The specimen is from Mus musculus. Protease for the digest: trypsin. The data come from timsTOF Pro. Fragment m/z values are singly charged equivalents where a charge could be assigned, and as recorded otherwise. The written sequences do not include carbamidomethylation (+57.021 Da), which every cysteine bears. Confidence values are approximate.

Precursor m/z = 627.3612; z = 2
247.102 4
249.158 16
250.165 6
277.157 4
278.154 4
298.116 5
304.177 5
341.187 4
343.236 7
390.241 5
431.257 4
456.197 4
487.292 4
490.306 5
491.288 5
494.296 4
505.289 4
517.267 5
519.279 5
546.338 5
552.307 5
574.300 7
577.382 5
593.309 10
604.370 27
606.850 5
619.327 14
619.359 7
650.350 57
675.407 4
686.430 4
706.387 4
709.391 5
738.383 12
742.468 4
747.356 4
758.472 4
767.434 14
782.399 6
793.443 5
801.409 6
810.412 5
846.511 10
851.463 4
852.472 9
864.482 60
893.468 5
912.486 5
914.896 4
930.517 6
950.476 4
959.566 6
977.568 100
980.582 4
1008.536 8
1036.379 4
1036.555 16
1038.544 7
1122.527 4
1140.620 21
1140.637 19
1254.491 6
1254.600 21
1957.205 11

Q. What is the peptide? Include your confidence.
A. IYLK[hydroxyisobutyryl]YGSPVK
Confidence in the match: strong
Also possible: none

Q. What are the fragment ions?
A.
249.158,a2
277.157,b2
343.236,y3
390.241,b3
487.292,y5
491.288,YLK[hydroxyisobutyryl] internal
604.370,b4
650.350,y6
767.434,b5
864.482,y7
893.468,b7-H2O
959.566,y8-H2O
977.568,y8
1008.536,b8
1140.637,y9

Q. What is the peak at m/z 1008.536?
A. That peak, m/z 1008.536, is b8: the first 8 residues (IYLKYGSP), charge 1+.